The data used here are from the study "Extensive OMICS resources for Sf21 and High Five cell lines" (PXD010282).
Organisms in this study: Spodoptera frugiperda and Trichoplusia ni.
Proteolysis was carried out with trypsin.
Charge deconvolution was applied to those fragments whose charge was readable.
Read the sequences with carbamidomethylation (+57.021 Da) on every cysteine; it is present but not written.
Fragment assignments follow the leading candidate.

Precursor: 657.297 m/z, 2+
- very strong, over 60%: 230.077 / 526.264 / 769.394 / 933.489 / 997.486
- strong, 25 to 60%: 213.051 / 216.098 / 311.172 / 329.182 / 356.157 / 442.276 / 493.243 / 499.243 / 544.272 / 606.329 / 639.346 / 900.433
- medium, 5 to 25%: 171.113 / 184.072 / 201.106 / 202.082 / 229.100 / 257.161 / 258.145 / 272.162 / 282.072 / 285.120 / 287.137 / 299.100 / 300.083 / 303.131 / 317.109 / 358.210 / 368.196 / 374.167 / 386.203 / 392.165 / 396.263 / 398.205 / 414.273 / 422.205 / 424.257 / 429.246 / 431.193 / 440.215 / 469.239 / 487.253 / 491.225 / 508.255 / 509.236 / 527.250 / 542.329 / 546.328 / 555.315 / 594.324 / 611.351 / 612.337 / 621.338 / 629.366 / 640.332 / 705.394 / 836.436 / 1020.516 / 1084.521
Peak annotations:
422.205 y3
493.243 y4
606.329 y5
769.394 y6
900.433 y7
997.486 y8
499.243 y8++
1084.521 y9
230.077 b2
317.109 b3
257.161 y2-H2O
258.145 y2-NH3
358.210 y3-CH4SO
429.246 y4-CH4SO
542.329 y5-CH4SO
705.394 y6-CH4SO
836.436 y7-CH4SO
933.489 y8-CH4SO
1020.516 y9-CH4SO
213.051 b2-NH3
299.100 b3-H2O
300.083 b3-NH3
202.082 a2
392.165 int. PMY
Proposed sequence: NDSPMYLAM[Oxidation]QK
Match probability: 99%
PTMs: oxidation on M9 | Monoisotopic mass: 1312.5792 Da | Intensity explained: 48% | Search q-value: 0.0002 | From protein: RNA helicase (LOC113500580, A0A7E5W9R2) | Organism: Trichoplusia ni | Precursor neutral mass: 1312.579 Da